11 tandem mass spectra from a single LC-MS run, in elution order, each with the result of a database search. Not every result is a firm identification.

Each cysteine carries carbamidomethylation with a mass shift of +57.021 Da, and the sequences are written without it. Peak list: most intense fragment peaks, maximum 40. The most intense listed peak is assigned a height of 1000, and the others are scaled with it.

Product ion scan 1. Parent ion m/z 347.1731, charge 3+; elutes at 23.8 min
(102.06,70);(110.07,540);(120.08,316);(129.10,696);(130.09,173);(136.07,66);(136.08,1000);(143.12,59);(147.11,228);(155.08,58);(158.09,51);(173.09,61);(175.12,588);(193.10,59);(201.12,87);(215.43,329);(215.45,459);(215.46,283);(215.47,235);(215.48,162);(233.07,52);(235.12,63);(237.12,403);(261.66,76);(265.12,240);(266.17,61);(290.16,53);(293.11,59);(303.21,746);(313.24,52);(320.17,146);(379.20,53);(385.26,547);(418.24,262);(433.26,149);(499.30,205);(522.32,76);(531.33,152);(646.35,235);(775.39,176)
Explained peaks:
mz,ion
175.12,y1
303.21,y2
418.24,y3
531.33,y4
266.17,y4²⁺
646.35,y5
775.39,y6
265.12,b2
158.09,y1-NH3
379.20,y6-H2O²⁺
237.12,a2
293.11,int. YE
102.06,imm E
136.08,imm Y
Top candidate: TYEDIDKR (prob. 0.99)
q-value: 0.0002; Observed mass: 1038.497 Da

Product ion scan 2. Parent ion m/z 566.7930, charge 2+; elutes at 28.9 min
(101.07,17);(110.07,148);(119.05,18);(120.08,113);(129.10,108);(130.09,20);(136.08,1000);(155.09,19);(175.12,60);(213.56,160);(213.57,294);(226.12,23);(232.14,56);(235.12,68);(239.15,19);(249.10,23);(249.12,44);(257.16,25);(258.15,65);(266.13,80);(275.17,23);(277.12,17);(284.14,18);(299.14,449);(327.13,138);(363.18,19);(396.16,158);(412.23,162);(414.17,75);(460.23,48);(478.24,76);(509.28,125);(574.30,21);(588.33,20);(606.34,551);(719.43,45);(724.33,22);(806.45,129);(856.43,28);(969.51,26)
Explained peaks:
mz,ion
275.17,y2
412.23,y3
509.28,y4
606.34,y5
719.43,y6
806.45,y7
969.51,y8
327.13,b2
414.17,b3
129.10,y1-H2O
130.09,y1-NH3
257.16,y2-H2O
258.15,y2-NH3
396.16,b3-H2O
299.14,a2
235.12,int. PH
266.13,int. HQ
363.18,int. PHQ
460.23,int. PPHQ
101.07,imm Q
110.07,imm H
136.08,imm Y
Top candidate: YYSLPPHQK (prob. 0.99)
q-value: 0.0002; Observed mass: 1131.571 Da

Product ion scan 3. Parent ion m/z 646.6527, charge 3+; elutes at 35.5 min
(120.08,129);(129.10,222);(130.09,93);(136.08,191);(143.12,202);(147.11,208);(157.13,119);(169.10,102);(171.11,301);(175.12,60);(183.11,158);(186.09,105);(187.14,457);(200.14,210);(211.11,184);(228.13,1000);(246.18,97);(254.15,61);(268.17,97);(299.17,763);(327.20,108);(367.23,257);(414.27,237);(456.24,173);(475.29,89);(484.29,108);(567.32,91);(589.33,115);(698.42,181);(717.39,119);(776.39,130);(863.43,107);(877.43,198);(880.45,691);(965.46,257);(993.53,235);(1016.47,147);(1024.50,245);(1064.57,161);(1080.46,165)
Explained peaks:
mz,ion
147.11,y1
246.18,y2
414.27,y4
484.29,b5
698.42,b7
129.10,y1-H2O
130.09,y1-NH3
169.10,b2-NH3
567.32,b6-H2O
Top candidate: KGQAVTLMM(+15.99)DATNM(+15.99)PAVK (prob. 0.55); alternatively KGQAVTLM(+15.99)MDATNM(+15.99)PAVK (prob. 0.30); alternatively KGQAVTLM(+15.99)M(+15.99)DATNMPAVK (prob. 0.05)
Observed mass: 1936.936 Da

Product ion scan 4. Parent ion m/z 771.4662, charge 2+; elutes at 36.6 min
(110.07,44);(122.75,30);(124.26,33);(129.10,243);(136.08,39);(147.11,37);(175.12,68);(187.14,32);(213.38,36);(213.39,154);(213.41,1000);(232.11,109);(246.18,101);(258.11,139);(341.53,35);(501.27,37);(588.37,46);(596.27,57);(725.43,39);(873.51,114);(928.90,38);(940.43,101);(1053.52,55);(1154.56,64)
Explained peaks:
mz,ion
147.11,y1
246.18,y2
588.37,y5
873.51,y8
129.10,y1-H2O
Top candidate: KLAVEKGIDLTQVK (prob. 0.90)
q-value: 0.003; Observed mass: 1540.918 Da

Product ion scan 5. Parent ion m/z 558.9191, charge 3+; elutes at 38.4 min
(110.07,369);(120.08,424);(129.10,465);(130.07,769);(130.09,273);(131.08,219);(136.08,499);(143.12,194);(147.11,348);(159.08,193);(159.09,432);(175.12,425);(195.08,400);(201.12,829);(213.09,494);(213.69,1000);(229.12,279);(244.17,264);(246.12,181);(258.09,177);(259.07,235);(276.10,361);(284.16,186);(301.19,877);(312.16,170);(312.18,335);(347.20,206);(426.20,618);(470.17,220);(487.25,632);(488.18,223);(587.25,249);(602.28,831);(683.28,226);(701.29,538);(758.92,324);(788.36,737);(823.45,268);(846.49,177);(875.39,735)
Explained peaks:
mz,ion
147.11,y1
244.17,y2
301.19,y3
487.25,y5
602.28,y6
788.36,y7
875.39,y8
276.10,b2
488.18,b4
587.25,b5
701.29,b6
129.10,y1-H2O
130.09,y1-NH3
284.16,y3-NH3
258.09,b2-H2O
259.07,b2-NH3
470.17,b4-H2O
683.28,b6-H2O
213.09,int. PD
312.16,int. PDV
426.20,int. PDVN
159.09,imm W
Top candidate: QM(+15.99)PDVNVSWDGEGPK (prob. 0.99)
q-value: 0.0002; Observed mass: 1673.735 Da

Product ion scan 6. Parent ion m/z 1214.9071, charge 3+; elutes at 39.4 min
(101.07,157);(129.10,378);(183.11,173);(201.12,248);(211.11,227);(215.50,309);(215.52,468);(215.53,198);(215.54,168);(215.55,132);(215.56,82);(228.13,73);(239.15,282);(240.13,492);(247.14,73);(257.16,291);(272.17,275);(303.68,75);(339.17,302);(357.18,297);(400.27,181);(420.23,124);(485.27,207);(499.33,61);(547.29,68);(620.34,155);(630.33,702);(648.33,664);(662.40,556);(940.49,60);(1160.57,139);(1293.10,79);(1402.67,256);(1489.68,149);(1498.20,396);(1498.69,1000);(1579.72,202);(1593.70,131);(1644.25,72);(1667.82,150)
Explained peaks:
mz,ion
272.17,y2
400.27,y3
499.33,y4
662.40,y5
940.49,y7
1160.57,y9
1402.67,y11
1667.82,y13
1498.20,y24²⁺
1579.72,y25²⁺
357.18,b3
485.27,b4
648.33,b5
1489.68,y24-NH3²⁺
211.11,b2-H2O
339.17,b3-H2O
630.33,b5-H2O
201.12,a2
620.34,a5
228.13,int. VQ
257.16,int. QK
420.23,int. QKY
101.07,imm Q
1498.69,y24²⁺ M+1
Top candidate: EVQKYPNAELAWCQEEHKNQGYYDYVKPR (prob. 0.90)
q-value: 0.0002; Observed mass: 3641.699 Da

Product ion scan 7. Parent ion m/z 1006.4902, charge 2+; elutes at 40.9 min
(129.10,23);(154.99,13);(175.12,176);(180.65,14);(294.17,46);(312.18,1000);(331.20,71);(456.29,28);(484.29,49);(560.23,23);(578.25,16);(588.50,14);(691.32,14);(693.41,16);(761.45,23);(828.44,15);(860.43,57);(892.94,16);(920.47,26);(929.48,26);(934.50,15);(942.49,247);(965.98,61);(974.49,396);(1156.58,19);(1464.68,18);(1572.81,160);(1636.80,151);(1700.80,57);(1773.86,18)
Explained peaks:
mz,ion
175.12,y1
312.18,y2
691.32,y5
484.29,b4
1700.80,b14
294.17,y2-H2O
1636.80,b14-CH4SO
1773.86,b15-CH4SO
456.29,a4
974.49,precursor-CH4SO²⁺
Top candidate: VEVRPM(+15.99)M(+15.99)YVALTYDHR (prob. 0.90)
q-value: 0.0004; Observed mass: 2010.966 Da

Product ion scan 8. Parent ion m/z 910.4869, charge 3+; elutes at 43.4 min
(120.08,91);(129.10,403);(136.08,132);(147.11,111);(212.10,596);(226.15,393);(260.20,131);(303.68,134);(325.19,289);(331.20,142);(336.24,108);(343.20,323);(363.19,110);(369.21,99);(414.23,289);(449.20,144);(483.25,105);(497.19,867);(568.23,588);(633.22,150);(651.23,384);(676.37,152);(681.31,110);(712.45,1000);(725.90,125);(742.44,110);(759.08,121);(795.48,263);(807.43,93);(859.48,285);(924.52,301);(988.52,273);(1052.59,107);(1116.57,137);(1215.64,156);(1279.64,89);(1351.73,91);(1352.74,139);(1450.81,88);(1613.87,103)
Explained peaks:
mz,ion
147.11,y1
712.45,y6
859.48,y7
988.52,y8
1116.57,y9
1279.64,y10
226.15,b2
1351.73,b12
676.37,b12²⁺
1450.81,b13
725.90,b13²⁺
1613.87,b14
807.43,b14²⁺
129.10,y1-H2O
795.48,y7-CH4SO
924.52,y8-CH4SO
1052.59,y9-CH4SO
1215.64,y10-CH4SO
336.24,b3-H2O
325.19,int. PNL
449.20,int. FSDV
120.08,imm F
136.08,imm Y
1352.74,b12 M+1
Top candidate: KPKPNPNLLFSDVYQEM(+15.99)PAQLRK (prob. 0.90)
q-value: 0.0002; Observed mass: 2728.439 Da

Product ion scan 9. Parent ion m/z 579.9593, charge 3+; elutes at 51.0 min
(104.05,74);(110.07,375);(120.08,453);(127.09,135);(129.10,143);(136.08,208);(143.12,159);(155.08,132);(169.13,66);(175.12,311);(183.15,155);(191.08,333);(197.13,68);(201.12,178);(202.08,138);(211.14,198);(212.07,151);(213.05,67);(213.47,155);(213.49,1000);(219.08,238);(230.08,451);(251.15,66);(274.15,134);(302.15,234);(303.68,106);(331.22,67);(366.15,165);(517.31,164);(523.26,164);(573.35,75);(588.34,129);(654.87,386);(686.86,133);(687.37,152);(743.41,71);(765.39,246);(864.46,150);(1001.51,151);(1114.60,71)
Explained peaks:
mz,ion
175.12,y1
331.22,y2
573.35,y4
686.86,y11²⁺
219.08,b2
366.15,b3
654.87,y11-CH4SO²⁺
155.08,b2-CH4SO
302.15,b3-CH4SO
191.08,a2
104.05,imm M
120.08,imm F
687.37,y11²⁺ M+1
Top candidate: M(+15.99)AFPLLDM(+15.99)VDLERR (prob. 0.90)
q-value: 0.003; Observed mass: 1736.856 Da

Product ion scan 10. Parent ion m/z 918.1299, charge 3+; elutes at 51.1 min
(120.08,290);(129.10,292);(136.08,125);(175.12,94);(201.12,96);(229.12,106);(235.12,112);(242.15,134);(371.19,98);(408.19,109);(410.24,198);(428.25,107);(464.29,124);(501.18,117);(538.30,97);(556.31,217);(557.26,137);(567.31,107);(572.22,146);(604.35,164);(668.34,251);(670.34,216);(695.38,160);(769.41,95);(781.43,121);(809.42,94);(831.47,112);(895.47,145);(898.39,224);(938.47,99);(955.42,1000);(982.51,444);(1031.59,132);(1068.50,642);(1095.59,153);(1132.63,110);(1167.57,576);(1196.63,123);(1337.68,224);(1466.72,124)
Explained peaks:
mz,ion
464.29,y4
668.34,y6
781.43,y7
895.47,y8
982.51,y9
1095.59,y10
1196.63,y11
428.25,b4
556.31,b5
129.10,y1-H2O
604.35,y6-CH4SO
831.47,y8-CH4SO
1031.59,y10-CH4SO
1132.63,y11-CH4SO
410.24,b4-H2O
538.30,b5-H2O
120.08,imm F
Top candidate: EGKLQPHEFQGGTFTISNLGM(+15.99)FGIK (prob. 0.90)
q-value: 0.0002; Observed mass: 2751.368 Da

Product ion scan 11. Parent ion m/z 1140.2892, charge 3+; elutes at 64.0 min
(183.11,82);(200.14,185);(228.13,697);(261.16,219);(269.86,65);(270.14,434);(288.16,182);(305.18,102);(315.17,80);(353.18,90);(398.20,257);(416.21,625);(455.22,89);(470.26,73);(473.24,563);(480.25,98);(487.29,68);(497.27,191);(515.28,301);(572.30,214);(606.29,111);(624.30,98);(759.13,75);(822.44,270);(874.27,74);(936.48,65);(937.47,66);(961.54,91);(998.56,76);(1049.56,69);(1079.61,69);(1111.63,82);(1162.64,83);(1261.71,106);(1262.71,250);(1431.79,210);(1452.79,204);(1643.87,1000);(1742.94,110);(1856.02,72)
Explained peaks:
mz,ion
961.54,y9
1431.79,y14
1643.87,y16
822.44,y16²⁺
1742.94,y17
1856.02,y18
1452.79,y29²⁺
288.16,b3
416.21,b4
515.28,b5
270.14,b3-H2O
398.20,b4-H2O
497.27,b5-H2O
487.29,a5
200.14,int. VQ-CO
228.13,int. VQ
315.17,int. SVQ
353.18,int. PSPA
455.22,int. PDGGK
Top candidate: TSVQVPSPANGVIEALLVPDGGKVEGGTPLFTLR (prob. 0.60); alternatively none of these (prob. 0.40)
Observed mass: 3417.846 Da

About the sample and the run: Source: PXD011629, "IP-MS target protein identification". The sample: material: SDS-PAGE gel band of immunoprecipitate; treatment: immunoprecipitation with monoclonal antibody; extract: antibody pull-down, in-gel digest. The peptides result from digestion with trypsin. Fragmentation was carried out by HCD.